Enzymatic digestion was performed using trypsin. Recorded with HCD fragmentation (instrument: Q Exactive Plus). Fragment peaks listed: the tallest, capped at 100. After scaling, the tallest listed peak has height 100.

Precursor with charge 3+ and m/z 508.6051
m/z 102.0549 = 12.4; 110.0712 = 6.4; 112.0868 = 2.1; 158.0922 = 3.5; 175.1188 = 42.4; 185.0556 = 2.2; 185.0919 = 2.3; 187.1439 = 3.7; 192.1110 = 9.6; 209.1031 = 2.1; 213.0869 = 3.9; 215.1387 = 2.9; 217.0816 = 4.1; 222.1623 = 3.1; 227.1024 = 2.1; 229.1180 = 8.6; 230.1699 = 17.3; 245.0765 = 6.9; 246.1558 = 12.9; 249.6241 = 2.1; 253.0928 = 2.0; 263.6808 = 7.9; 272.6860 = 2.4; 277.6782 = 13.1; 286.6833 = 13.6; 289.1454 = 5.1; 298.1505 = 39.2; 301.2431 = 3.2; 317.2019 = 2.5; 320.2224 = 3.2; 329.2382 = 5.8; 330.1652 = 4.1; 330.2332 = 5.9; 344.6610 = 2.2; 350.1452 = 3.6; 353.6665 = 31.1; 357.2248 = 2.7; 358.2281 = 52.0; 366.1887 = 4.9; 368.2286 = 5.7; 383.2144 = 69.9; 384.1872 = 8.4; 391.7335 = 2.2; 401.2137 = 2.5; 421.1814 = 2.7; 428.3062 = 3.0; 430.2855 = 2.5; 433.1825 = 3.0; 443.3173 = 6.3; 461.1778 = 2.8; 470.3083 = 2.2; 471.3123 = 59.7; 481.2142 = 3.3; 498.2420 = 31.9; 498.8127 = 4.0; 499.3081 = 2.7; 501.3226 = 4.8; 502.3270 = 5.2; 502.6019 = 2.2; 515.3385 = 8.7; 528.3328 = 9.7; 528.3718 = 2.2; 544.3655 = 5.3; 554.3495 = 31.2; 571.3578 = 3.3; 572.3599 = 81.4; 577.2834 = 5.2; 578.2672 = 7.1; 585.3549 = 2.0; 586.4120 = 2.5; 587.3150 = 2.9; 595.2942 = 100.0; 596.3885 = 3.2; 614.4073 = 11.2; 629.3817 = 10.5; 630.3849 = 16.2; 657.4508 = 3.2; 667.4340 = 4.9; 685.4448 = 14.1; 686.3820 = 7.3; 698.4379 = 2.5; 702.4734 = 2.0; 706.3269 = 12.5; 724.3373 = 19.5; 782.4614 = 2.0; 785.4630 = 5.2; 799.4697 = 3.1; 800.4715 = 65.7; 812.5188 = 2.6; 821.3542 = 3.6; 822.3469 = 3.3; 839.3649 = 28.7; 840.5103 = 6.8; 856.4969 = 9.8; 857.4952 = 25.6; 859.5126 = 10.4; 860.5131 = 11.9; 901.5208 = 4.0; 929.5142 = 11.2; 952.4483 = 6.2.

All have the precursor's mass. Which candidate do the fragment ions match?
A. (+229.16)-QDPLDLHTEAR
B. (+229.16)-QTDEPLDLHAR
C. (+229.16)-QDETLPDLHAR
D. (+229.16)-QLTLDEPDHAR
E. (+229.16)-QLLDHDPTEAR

Selected: D, (+229.16)-QLTLDEPDHAR. Matched ions (b and y): 3 for A, 5 for B, 5 for C, 17 for D and 5 for E.

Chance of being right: 99%
Ions assigned: y1+ at 175.1188 | y2+ at 246.1558 | y3+ at 383.2144 | y3++ at 192.1110 | y4+ at 498.2420 | y4++ at 249.6241 | y5+ at 595.2942 | y5++ at 298.1505 | y6+ at 724.3373 | y7+ at 839.3649 | y8+ at 952.4483 | b1+ at 358.2281 | b2+ at 471.3123 | b3+ at 572.3599 | b4+ at 685.4448 | b5+ at 800.4715 | b6+ at 929.5142 | y1-NH3+ at 158.0922 | y3-NH3+ at 366.1887 | y4-NH3+ at 481.2142 | y5-H2O+ at 577.2834 | y5-NH3+ at 578.2672 | y5-H2O++ at 289.1454 | y6-H2O+ at 706.3269 | y6-H2O++ at 353.6665 | y7-H2O+ at 821.3542 | b3-H2O+ at 554.3495 | b4-H2O+ at 667.4340 | b5-H2O+ at 782.4614 | a1+ at 330.2332 | a2+ at 443.3173 | a3+ at 544.3655 | a4+ at 657.4508 | a6+ at 901.5208 | prec-H2O+++ at 502.6019 | int PD-CO at 185.0919 | int LT-CO at 187.1439 | int HA at 209.1031 | int PD at 213.0869 | int LT at 215.1387 | int DE-CO at 217.0816 | int EP at 227.1024 | int LD at 229.1180 | int DE at 245.0765 | int DH at 253.0928 | int TLD at 330.1652 | int PDH at 350.1452 | int PDHA at 421.1814 | immonium E at 102.0549 | immonium H at 110.0712 | immonium R-NH3 at 112.0868 | whole tag at 230.1699